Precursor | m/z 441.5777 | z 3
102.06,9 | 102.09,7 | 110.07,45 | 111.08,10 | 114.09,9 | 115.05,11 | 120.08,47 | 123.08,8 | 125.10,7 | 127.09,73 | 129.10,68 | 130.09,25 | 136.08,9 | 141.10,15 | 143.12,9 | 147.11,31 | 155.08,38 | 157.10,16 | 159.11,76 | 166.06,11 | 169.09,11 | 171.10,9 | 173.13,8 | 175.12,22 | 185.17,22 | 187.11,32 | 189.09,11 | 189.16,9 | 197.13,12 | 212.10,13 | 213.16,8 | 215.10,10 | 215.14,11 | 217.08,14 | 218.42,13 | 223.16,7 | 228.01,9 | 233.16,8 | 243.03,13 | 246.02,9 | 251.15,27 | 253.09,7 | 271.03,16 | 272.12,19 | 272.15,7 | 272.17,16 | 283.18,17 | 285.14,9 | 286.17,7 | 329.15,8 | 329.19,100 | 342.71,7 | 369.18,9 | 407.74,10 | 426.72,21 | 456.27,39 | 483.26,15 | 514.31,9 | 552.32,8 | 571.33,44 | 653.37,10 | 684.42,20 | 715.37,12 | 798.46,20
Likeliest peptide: GPGVDVNLK[+114.0429]GPR - 0.99
Share of listed intensity explained: 32%; Bonds covered: 8 of 11; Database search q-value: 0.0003; Source protein: Neuroblast differentiation-associated protein AHNAK (AHNAK, Q09666); Location: 5435-5446; Taxon: Homo sapiens; Neutral mass: 1321.711 Da; Residues whose order the peaks leave open: G1-P2, V4-V6
Peak assignments: a2 (127.09), b2 (155.08), y1 (175.12), b3 (212.10), internal GVD (272.12), y2 (272.17), y4^2 (286.17), internal DVN (329.15), y3 (329.19), y5^2 (342.71), internal PGVD (369.18), y4 (571.33), y5 (684.42), y6 (798.46)

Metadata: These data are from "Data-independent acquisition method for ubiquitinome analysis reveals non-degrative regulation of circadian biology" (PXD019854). In terms of species, the sample is from Homo sapiens. Sample conditions: strain: U2OS; material: cells; treatment: MG132 (proteasome inhibitor); dose: 10 µM; time: 4 h; medium: DMEM with 10% fetal bovine serum; extract: diGly (K-ε-GG) antibody enrichment; fraction: pool P2. Digested with trypsin. Recorded with HCD fragmentation (instrument: Q Exactive).